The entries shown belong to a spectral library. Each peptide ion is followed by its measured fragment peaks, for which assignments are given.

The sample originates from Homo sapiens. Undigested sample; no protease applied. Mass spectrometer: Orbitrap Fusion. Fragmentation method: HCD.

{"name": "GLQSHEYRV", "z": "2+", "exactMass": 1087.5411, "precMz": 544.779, "mz": [84.045, 84.081, 86.097, 101.071, 110.072, 112.087, 129.103, 143.112, 143.119, 171.078, 171.114, 173.484, 175.120, 195.078, 198.089, 199.073, 225.100, 225.172, 239.116, 257.163, 267.111, 274.189, 299.174, 302.648, 308.137, 336.133, 338.185, 352.182, 354.144, 392.676, 395.699, 401.190, 401.682, 435.268, 437.254, 442.211, 449.219, 450.723, 451.218, 459.729, 465.176, 467.229, 479.285, 486.243, 495.248, 516.273, 523.266, 535.774, 535.826, 536.266, 548.288, 566.298, 604.290, 652.310, 655.430, 691.322, 703.358, 772.380, 790.391, 802.355, 819.380, 900.440, 901.425, 918.451], "relInt": [0.329, 0.169, 0.565, 0.668, 0.466, 0.054, 0.147, 0.049, 1.000, 0.049, 0.221, 0.093, 0.060, 0.061, 0.057, 0.046, 0.183, 0.047, 0.048, 0.070, 0.093, 0.082, 0.114, 0.094, 0.054, 0.109, 0.247, 0.146, 0.117, 0.064, 0.120, 0.050, 0.100, 0.087, 0.418, 0.061, 0.051, 0.210, 0.300, 0.166, 0.090, 0.142, 0.058, 0.117, 0.300, 0.075, 0.048, 0.118, 0.047, 0.102, 0.049, 0.423, 0.136, 0.097, 0.051, 0.285, 0.472, 0.051, 0.949, 0.102, 0.123, 0.053, 0.169, 0.422], "assignment": ["Imm-E-H2O", "", "Imm-L/I", "Imm-Q", "Imm-H", "Imm-R-NH3", "", "", "a(2)+", "", "b(2)+", "", "", "", "", "", "internal SH", "", "internal HE-CO", "y(2)-NH3+", "internal HE", "y(2)+", "b(3)+", "", "", "internal SHE-H2O", "", "y(5)++", "internal SHE", "", "y(6)++", "", "", "", "y(3)+", "", "internal EYR", "y(7)-H2O++", "y(7)-NH3++", "y(7)++", "", "", "", "b(8)++", "", "y(8)++", "b(5)+", "precursor-H2O++", "", "precursor-NH3++", "y(4)-H2O+", "y(4)+", "", "b(6)+", "", "", "y(5)+", "y(6)-H2O+", "y(6)+", "", "", "y(7)-H2O+", "y(7)-NH3+", "y(7)+"]}
How sure: 0.99

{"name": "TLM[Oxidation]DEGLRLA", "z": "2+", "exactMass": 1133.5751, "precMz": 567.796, "mz": [84.045, 84.081, 86.094, 86.097, 101.072, 102.056, 110.072, 120.082, 129.103, 132.103, 143.119, 171.114, 180.104, 187.136, 187.146, 197.130, 201.125, 203.141, 215.141, 229.121, 233.167, 243.137, 253.096, 261.130, 261.147, 263.072, 341.673, 347.157, 355.670, 359.244, 367.140, 387.670, 391.208, 398.223, 423.207, 428.735, 437.205, 460.734, 466.734, 469.727, 472.329, 487.730, 488.231, 501.727, 513.252, 523.278, 529.352, 535.801, 558.270, 558.798, 627.296, 640.386, 658.396, 764.449, 773.424, 774.333, 829.439, 845.407, 851.483, 856.462, 873.402, 920.461, 932.461, 1002.446], "relInt": [0.156, 0.079, 0.079, 0.735, 0.126, 0.167, 0.219, 0.181, 0.089, 0.350, 0.098, 0.057, 0.056, 0.068, 1.000, 0.236, 0.054, 0.068, 0.247, 0.046, 0.055, 0.387, 0.102, 0.056, 0.148, 0.068, 0.088, 0.064, 0.152, 0.139, 0.063, 0.110, 0.044, 0.107, 0.111, 0.104, 0.068, 0.258, 0.064, 0.046, 0.046, 0.051, 0.054, 0.475, 0.076, 0.157, 0.418, 0.066, 0.082, 0.052, 0.152, 0.048, 0.390, 0.079, 0.543, 0.323, 0.048, 0.046, 0.065, 0.464, 0.425, 0.682, 0.086, 0.282], "assignment": ["Imm-E-H2O", "", "", "Imm-L/I", "", "Imm-E", "", "", "", "", "internal GL-CO", "internal GL", "", "", "a(2)+", "b(2)-H2O+", "", "y(2)+", "b(2)+", "", "", "", "", "internal LM[Oxidation]", "", "internal M[Oxidation]D", "", "", "", "y(3)+", "", "", "", "", "", "y(8)-CH4SO++", "", "y(8)++", "b(8)++", "", "y(4)+", "", "", "", "", "b(9)++", "y(5)+", "precursor-CH4SO++", "", "precursor-H2O++", "", "y(6)-H2O+", "y(6)+", "", "y(7)+", "", "", "", "", "y(8)-CH4SO+", "", "y(8)+", "b(8)+", ""]}
How sure: 0.99

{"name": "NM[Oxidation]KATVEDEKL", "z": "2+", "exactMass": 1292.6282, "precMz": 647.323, "mz": [102.055, 129.102, 153.066, 170.092, 173.128, 173.478, 173.487, 181.060, 198.087, 201.123, 212.139, 222.123, 227.066, 240.134, 243.170, 245.059, 245.076, 250.119, 254.149, 258.145, 260.197, 262.085, 292.129, 309.155, 328.132, 344.144, 371.229, 373.154, 374.119, 379.207, 380.192, 389.240, 390.181, 397.219, 461.217, 504.266, 516.782, 562.264, 565.843, 579.326, 581.775, 590.221, 590.301, 606.809, 615.276, 615.323, 624.814, 633.311, 637.289, 638.317, 638.810, 644.321, 773.368, 790.376, 833.425, 841.410, 887.397, 901.458, 904.463, 905.404, 953.418, 970.444, 1032.559, 1034.443], "relInt": [0.055, 1.000, 0.040, 0.154, 0.048, 0.076, 0.066, 0.211, 0.128, 0.064, 0.030, 0.065, 0.048, 0.318, 0.073, 0.045, 0.043, 0.036, 0.059, 0.048, 0.200, 0.185, 0.076, 0.068, 0.045, 0.036, 0.069, 0.051, 0.047, 0.040, 0.034, 0.159, 0.052, 0.076, 0.049, 0.056, 0.041, 0.034, 0.030, 0.033, 0.053, 0.038, 0.030, 0.044, 0.034, 0.270, 0.040, 0.071, 0.116, 0.076, 0.172, 0.060, 0.072, 0.038, 0.146, 0.031, 0.033, 0.036, 0.282, 0.119, 0.030, 0.061, 0.245, 0.102], "assignment": ["Imm-E", "", "", "", "", "", "", "", "b(2)-CH4SO+", "", "", "", "", "", "y(2)-NH3+", "b(2)-NH3+", "", "", "", "", "y(2)+", "b(2)+", "", "", "", "internal VED", "y(3)-H2O+", "b(3)-NH3+", "internal EDE", "", "", "y(3)+", "b(3)+", "b(4)-CH4SO+", "b(4)+", "y(4)+", "y(9)++", "b(5)+", "", "", "b(10)++", "", "y(10)++", "", "", "precursor-CH4SO++", "", "y(5)+", "", "precursor-H2O++", "precursor-NH3++", "", "", "b(7)+", "y(7)+", "b(8)-CH4SO+", "b(8)-H2O+", "", "y(8)+", "b(8)+", "", "b(9)-CH4SO+", "y(9)+", "b(9)+"]}
How sure: 0.99